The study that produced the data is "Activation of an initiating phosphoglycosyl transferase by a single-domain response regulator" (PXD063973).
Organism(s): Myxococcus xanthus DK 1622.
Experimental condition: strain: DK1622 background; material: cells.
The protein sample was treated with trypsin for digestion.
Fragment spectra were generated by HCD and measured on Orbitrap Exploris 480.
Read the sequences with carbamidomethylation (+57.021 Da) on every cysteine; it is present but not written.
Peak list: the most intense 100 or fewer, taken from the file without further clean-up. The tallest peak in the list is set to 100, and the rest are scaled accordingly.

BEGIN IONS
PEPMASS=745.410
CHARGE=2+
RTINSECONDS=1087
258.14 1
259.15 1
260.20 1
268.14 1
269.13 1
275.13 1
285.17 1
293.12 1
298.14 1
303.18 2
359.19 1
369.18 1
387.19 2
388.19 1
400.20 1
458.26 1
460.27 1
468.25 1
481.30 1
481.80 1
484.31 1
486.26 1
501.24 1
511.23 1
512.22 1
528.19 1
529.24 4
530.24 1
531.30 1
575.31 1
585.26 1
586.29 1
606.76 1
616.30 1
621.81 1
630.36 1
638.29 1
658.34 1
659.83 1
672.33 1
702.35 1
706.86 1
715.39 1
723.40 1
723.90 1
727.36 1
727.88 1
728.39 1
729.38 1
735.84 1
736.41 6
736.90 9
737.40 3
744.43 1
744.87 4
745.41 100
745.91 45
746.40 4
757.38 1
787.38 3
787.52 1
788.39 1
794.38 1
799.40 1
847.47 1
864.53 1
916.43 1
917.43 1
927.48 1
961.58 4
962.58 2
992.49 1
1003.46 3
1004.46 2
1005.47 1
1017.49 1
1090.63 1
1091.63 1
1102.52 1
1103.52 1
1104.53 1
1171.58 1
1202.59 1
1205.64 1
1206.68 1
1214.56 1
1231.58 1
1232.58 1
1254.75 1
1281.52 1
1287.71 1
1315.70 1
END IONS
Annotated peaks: y8 = 864.53 | y9 = 961.58 | y9++ = 481.30 | y10 = 1090.63 | y11 = 1205.64 | b2 = 285.17 | b3 = 400.20 | b4 = 529.24 | b7 = 794.38 | b9 = 992.49 | b12 = 1315.70 | b12++ = 658.34 | b2-NH3 = 268.14 | b4-H2O = 511.23 | b4-NH3 = 512.22 | a4 = 501.24 | a12 = 1287.71 | precursor-H2O++ = 736.41 | precursor-NH3++ = 736.90 | precursor++ = 745.41 | y9++ isotope = 481.80 | b4 isotope = 530.24 | precursor-NH3++ isotope = 737.40 | precursor++ isotope = 745.91 | y9 isotope = 962.58 | y10 isotope = 1091.63
Rank 1: QRDEPPAPTPIIR
Confidence: 99%
Other contenders: none in contention
Modifications: none; Intensity explained: 80%; Cleavages seen: 7 of 12; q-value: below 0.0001; From protein: Glycosyl transferase, group 1 (MXAN_2992, Q1D822); Location: 711-723; Taxon: Myxococcus xanthus; Neutral mass: 1488.805 Da; Stretches of unproven order: Q1-R2, P6-A7, P8-T9, P10-I12